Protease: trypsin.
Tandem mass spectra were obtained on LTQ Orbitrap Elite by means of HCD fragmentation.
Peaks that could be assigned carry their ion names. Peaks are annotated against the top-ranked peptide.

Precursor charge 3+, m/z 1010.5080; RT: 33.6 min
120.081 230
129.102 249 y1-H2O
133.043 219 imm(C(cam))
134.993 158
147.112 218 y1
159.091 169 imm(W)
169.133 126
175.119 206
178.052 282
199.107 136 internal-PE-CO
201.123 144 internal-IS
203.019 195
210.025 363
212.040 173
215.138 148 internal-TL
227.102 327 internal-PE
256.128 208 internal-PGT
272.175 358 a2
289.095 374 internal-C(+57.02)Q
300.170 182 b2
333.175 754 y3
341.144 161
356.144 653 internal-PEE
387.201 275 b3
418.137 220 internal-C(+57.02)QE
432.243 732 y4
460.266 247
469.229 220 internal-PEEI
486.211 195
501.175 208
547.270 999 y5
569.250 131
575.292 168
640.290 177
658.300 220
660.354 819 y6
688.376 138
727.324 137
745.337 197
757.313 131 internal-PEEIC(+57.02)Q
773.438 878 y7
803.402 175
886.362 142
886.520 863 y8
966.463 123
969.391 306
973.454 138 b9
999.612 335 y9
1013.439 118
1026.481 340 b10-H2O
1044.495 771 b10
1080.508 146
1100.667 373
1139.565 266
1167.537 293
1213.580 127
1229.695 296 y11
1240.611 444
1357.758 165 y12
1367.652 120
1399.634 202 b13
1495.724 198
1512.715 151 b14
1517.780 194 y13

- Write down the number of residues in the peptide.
  27 residues.

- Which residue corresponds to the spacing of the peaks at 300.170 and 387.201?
  With a residue mass of 87.032, serine (S) matches the gap of 87.031.

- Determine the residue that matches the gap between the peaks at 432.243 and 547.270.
  With a residue mass of 115.027, aspartate (D) matches the gap of 115.027.

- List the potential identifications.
  WISPGTTETAPEEIC(+57.02)QETLLLIDVGEK
Chance of being right: 0.99

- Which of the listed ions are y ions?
  y1, y3, y4, y5, y6, y7, y8, y9, y11, y12 and y13.

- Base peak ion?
  Ion y5 is the peak at m/z 547.270: the last 5 residues (DVGEK), charge 1+.

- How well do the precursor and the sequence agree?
  The m/z calculates to 1010.5056, so the error is +2.3 ppm.